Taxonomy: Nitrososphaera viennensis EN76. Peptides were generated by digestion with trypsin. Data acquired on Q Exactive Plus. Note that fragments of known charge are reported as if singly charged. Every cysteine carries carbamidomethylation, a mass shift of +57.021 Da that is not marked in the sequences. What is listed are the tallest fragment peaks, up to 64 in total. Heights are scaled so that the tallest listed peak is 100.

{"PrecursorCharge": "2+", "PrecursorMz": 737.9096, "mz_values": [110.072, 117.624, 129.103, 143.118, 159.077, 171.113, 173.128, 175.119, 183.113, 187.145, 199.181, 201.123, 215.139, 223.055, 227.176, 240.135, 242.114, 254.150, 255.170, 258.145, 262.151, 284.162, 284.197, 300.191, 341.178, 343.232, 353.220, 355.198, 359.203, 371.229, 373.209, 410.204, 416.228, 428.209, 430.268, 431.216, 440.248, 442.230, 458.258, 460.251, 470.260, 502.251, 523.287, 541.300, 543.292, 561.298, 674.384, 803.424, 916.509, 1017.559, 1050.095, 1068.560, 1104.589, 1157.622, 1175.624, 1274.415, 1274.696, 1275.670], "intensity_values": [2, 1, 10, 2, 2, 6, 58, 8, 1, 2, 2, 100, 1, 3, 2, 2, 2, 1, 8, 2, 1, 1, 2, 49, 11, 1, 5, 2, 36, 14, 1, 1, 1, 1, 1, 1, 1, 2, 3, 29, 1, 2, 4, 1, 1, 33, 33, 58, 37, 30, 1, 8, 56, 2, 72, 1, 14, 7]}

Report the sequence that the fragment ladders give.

At charge 2+, a precursor m/z of 737.9096 gives a neutral mass of 1473.805 Da.

Here is the y series, read from the C-terminus and starting from water plus a proton (19.018):
y1 175.119: +156.101 = R
y2 262.151: +87.032 = S
y3 359.203: +97.052 = P
y4 460.251: +101.048 = T
y5 561.298: +101.047 = T
y6 674.384: +113.086 = L/I
y7 803.424: +129.040 = E
y8 916.509: +113.085 = L/I
y9 1017.559: +101.050 = T
y10 1104.589: +87.030 = S
y11 1175.624: +71.035 = A
y12 1274.696: +99.072 = V
From the final y ion to the whole peptide (MH+): 200.12 = a mass that would fit L/I + S, or T + V

Stepping through the b ions from the N-terminus, beginning from a proton (1.007):
b2 201.123: +200.116 = a mass that would fit L/I + S, or T + V
b3 300.191: +99.068 = V
b4 371.229: +71.038 = A
b5 458.258: +87.029 = S

That gives (200.116 Da)VASTLELTTPSR; these steps do not settle the rest. Each L may be isoleucine.

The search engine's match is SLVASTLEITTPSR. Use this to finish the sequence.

SL weighs 200.116, for the gap of 200.116.
Whole peptide: calculated 1473.804 Da, measured 1473.805.

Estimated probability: 99%
Assignments: y1 = 175.119; y2 = 262.151; y3 = 359.203; y4 = 460.251; y5 = 561.298; y6 = 674.384; y7 = 803.424; y8 = 916.509; y9 = 1017.559; y10 = 1104.589; y11 = 1175.624; y12 = 1274.696; b2 = 201.123; b3 = 300.191; b4 = 371.229; b5 = 458.258; y5-H2O = 543.292; y11-H2O = 1157.622; b2-H2O = 183.113; b4-H2O = 353.220; b5-H2O = 440.248; b6-H2O = 541.300; a2 = 173.128; a4 = 343.232; a5 = 430.268; internal VA-CO = 143.118; internal AS = 159.077; internal VA = 171.113; internal TL-CO = 187.145; internal TL = 215.139; internal VAS-H2O = 240.135; internal VAS = 258.145; internal LVA = 284.197; internal ASTL = 373.209; internal STLE = 431.216